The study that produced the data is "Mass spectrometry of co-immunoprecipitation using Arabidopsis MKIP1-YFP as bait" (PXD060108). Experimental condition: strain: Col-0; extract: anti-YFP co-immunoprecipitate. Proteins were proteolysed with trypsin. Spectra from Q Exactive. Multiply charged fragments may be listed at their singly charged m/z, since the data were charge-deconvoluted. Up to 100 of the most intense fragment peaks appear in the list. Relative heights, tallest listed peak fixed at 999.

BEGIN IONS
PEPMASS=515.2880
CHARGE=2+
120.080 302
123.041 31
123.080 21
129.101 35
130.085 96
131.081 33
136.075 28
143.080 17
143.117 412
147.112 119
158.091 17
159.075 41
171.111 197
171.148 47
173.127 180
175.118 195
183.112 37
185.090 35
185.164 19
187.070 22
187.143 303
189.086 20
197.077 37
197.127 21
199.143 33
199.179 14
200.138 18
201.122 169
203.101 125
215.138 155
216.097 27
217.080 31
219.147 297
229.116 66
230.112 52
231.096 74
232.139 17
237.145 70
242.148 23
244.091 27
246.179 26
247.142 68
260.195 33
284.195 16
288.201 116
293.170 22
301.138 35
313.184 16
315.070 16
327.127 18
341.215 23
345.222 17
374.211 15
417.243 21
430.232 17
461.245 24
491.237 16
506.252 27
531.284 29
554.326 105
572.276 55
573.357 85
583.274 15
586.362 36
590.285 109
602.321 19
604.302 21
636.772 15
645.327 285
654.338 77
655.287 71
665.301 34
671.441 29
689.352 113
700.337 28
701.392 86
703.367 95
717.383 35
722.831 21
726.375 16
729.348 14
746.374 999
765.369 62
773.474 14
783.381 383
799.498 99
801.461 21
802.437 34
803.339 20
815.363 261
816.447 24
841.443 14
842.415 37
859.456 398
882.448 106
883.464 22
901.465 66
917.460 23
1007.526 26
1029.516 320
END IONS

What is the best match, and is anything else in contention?
GIITNNEIR, 0.99

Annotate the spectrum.
746.37 -> y6, 143.12 -> a2, 859.46 -> y7, 645.33 -> y5, 171.11 -> b2, 175.12 -> y1, 288.20 -> y2, 531.28 -> y4, 417.24 -> y3, 158.09 -> y1-NH3, 430.23 -> y7^2+, 284.20 -> b3, 729.35 -> y6-NH3, 841.44 -> y7-H2O

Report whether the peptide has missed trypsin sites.
Missed cleavages: none.